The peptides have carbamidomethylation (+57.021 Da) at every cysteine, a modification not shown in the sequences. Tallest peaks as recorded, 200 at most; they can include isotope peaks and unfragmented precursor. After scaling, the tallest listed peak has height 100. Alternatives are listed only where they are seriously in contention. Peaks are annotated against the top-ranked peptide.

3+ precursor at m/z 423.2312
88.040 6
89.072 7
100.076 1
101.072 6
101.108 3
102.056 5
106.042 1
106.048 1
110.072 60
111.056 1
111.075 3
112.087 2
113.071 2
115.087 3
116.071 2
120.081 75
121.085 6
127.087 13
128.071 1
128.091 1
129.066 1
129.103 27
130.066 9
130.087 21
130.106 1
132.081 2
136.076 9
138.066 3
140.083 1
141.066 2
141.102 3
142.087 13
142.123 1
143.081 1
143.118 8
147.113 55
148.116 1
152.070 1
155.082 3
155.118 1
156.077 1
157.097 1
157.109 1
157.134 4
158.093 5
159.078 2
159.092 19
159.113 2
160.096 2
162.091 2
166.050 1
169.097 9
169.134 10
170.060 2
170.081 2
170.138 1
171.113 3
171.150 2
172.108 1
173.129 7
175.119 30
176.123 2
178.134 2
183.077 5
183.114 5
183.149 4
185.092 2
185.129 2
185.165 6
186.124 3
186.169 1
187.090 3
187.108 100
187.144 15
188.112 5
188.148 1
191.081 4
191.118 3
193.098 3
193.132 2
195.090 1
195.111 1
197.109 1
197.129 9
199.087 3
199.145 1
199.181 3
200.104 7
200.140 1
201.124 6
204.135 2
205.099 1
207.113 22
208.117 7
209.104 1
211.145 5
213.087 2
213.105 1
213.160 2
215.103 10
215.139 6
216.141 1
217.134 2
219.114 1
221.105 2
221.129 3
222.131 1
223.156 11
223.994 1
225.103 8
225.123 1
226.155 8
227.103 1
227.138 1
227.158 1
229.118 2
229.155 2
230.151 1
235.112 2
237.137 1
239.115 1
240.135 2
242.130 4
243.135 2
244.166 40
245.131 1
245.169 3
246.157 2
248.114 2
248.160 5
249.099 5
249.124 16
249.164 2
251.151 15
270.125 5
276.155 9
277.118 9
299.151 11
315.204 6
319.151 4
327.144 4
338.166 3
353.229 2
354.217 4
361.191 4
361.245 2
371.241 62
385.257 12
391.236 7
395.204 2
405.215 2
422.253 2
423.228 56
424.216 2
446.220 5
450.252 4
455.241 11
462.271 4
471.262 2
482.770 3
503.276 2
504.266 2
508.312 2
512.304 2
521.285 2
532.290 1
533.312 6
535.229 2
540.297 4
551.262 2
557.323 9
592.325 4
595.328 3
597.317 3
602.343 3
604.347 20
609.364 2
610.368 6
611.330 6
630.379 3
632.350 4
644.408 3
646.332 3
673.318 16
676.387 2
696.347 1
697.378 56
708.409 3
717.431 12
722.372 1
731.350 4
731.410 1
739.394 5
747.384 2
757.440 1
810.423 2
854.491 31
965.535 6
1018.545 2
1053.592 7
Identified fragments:
187.108 a2
120.081 F immonium
110.072 H immonium
147.113 y1
244.166 y2
854.491 y8
129.103 y1-18
130.087 y1-17
604.347 y6
251.151 internal HI
717.431 y7
223.156 internal HI-28
215.103 b2
169.097 internal AP
143.118 internal VA-28
226.155 y2-18
1053.592 y10
200.104 internal AQ
121.085 F immonium 13C
315.204 y3
101.072 Q immonium
533.312 y5
88.040 a1
188.112 a2 13C
361.191 internal AAFA
157.134 internal IA-28
462.271 y4
646.332 b6-18
171.113 internal VA
141.102 internal AP-28
115.087 internal AA-28
245.169 y2 13C
111.075 H immonium 13C
191.118 internal AF-28
101.108 K immonium
395.204 b8-17^2+
551.262 b5
185.129 internal IA
148.116 y1 13C
130.106 y1-18 13C
219.114 internal AF
143.081 internal AA
172.108 internal AQ-28
227.138 y2-17
227.158 y2-18 13C
Top hit: DVAQHIAAFAPK, probability 0.99
Mods: none
Calculated monoisotopic mass: 1266.6721 Da
Error: -0.2 ppm
Intensity explained: 44%
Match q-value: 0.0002
Measured neutral mass: 1266.672 Da
Order not shown by the fragments: D1-V2, A3-Q4

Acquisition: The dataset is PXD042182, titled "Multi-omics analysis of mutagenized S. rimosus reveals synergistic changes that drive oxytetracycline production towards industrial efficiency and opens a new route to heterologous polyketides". This one is from Streptomyces rimosus subsp. rimosus. Conditions of this sample: material: cells. The protein sample was treated with trypsin for digestion. Which instrument? Q Exactive HF. The software merged each recognised isotope cluster into one peak at charge 1.